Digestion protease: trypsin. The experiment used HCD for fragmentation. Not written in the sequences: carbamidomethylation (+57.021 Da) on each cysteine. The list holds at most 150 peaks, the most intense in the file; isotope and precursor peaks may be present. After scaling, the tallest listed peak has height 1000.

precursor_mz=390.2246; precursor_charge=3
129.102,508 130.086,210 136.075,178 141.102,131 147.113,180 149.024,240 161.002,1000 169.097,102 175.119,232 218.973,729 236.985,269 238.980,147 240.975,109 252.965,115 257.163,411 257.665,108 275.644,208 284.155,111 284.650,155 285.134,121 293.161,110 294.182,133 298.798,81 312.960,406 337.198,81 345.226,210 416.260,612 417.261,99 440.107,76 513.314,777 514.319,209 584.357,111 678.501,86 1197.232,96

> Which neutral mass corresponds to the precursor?
From (m/z − 1.00728) × 3 we get 1167.652 Da.

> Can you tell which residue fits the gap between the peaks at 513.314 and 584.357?
The peaks are 71.043 apart, matching alanine (A) with residue mass 71.037.

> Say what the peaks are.
175.119 y1, 257.163 y5^2, 257.665 y5^2 13C, 284.155 b5-18^2, 284.650 b5-17^2, 293.161 b5^2, 337.198 b3, 345.226 y3, 416.260 y4, 417.261 y4 13C, 513.314 y5, 514.319 y5 13C, 584.357 y6

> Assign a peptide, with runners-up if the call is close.
KAHFTAPAGLR (firm)

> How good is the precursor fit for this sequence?
That is an error of +0.6 ppm, since the calculated m/z is 390.2244.

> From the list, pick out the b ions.
b3 and b5.

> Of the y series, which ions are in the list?
y1, y3, y4, y5 and y6.